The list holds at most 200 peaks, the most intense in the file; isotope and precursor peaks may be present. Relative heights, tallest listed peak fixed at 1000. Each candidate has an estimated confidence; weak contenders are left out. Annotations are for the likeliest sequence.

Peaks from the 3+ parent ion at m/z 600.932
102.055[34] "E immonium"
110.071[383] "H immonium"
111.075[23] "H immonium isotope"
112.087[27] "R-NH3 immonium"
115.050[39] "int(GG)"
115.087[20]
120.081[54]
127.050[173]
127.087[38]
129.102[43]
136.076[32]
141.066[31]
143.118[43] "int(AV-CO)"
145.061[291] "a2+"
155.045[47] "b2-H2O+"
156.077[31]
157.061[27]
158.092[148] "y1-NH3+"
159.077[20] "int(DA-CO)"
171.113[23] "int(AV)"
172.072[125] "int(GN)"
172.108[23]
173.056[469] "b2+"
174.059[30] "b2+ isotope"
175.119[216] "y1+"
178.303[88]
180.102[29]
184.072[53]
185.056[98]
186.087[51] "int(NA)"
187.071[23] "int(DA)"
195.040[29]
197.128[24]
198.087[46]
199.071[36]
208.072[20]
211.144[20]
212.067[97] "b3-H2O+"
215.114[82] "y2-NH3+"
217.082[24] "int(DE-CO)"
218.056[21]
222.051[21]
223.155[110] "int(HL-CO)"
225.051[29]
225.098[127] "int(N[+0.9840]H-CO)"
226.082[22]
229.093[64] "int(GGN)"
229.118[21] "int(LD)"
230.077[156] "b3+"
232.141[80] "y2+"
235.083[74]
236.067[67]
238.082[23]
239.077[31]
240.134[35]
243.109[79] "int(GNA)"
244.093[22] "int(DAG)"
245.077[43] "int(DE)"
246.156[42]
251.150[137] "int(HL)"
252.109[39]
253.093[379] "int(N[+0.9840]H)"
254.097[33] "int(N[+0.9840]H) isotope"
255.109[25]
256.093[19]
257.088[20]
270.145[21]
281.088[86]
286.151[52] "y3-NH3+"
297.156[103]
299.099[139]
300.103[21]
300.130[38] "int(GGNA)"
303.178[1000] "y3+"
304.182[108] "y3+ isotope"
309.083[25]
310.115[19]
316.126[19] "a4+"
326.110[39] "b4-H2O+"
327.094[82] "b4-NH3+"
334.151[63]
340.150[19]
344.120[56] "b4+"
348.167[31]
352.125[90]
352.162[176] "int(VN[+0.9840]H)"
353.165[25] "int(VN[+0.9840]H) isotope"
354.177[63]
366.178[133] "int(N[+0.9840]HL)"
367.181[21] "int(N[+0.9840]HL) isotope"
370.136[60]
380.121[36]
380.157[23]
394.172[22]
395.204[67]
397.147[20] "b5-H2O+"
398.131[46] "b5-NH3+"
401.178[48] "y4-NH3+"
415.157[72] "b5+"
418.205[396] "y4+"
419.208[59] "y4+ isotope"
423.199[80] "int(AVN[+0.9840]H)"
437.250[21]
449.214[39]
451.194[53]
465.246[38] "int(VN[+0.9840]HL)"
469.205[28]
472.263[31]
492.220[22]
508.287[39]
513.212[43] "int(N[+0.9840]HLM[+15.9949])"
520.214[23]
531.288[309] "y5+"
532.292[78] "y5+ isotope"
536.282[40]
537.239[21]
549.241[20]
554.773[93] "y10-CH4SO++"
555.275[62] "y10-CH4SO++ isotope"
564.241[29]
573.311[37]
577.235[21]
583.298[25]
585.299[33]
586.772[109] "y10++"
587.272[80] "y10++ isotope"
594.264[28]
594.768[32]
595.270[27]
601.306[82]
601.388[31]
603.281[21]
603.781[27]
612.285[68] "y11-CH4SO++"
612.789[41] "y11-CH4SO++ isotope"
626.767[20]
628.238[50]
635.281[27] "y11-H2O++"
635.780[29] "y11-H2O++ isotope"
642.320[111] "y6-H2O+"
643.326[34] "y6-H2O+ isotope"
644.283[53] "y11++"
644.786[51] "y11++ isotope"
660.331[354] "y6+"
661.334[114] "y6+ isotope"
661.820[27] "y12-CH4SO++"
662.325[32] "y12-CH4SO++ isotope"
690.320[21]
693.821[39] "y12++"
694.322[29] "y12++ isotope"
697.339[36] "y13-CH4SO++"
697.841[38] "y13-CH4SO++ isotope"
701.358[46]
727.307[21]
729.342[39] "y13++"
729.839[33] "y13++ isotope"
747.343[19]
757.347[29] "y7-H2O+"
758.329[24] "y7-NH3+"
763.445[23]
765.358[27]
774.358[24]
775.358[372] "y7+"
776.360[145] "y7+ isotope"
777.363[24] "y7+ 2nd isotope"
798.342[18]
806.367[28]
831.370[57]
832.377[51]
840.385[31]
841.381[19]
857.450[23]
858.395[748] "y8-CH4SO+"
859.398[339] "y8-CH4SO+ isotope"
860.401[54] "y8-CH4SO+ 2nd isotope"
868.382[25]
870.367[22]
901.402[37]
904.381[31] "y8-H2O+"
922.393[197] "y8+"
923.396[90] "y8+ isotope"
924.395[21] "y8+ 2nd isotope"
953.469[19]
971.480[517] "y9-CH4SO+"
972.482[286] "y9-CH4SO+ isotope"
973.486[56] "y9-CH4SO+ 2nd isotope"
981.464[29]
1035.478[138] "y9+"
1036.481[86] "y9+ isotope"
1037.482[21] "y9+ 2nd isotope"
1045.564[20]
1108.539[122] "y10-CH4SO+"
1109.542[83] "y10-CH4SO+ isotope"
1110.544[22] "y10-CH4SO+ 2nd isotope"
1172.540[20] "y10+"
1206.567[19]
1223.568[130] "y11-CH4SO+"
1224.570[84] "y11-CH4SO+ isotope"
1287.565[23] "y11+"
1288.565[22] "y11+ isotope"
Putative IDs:
- DGGNAVN[+0.9840]HLM[+15.9949]DELDAGR: 99%
Modified residues: deamidation on N7 and oxidation on M10
Calculated mass: 1799.7744 Da
Bond coverage: 15 of 16
Observed mass: 1799.774 Da

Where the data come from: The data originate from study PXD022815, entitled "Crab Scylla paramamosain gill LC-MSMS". The sample originates from Scylla paramamosain. Gill proteins extracted with 8 M urea and sonication, cleaned up, separated by SDS-PAGE in five fractions, in-gel trypsin digestion, fractions pooled; C18 nanoLC with 194 min gradient on Orbitrap Fusion Lumos, DDA HCD; MaxQuant LFQ. The enzyme used for digestion was trypsin. Fragmentation was carried out by HCD, with Orbitrap Fusion Lumos as the instrument.